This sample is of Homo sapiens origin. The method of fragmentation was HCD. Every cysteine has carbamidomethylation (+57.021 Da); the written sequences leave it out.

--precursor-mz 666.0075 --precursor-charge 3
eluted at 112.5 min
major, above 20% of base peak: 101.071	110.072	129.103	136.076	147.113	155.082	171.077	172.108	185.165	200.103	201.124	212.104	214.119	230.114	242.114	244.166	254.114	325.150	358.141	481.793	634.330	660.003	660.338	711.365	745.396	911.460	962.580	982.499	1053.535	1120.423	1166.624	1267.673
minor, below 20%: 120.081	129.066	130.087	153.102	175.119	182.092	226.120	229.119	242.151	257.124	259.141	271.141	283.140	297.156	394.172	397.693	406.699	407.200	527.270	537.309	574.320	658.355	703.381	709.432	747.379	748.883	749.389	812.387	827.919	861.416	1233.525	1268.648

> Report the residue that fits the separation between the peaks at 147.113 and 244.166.
The match is proline (P): gap 97.053, residue mass 97.053.

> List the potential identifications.
- QAAASATQTIAAAQ[Deamidated]HAASTPK: 0.99

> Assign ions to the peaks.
{"y1": 147.113, "y2": 244.166, "y6": 574.320, "y9": 911.460, "y10": 982.499, "y11": 1053.535, "y11++": 527.270, "y12": 1166.624, "y13": 1267.673, "y13++": 634.330, "y15++": 748.883, "y17++": 827.919, "b2": 200.103, "b3": 271.141, "b16++": 747.379, "y1-H2O": 129.103, "y1-NH3": 130.087, "b2-H2O": 182.092, "b3-NH3": 254.114, "b4-NH3": 325.150, "b9-H2O": 812.387, "a1": 101.071, "a2": 172.108, "parent-H2O+++": 660.003, "parent-NH3+++": 660.338, "int. TQ-H2O": 212.104, "int. AAA": 214.119, "int. TQ": 230.114, "imm. H": 110.072, "y15++ 13C": 749.389}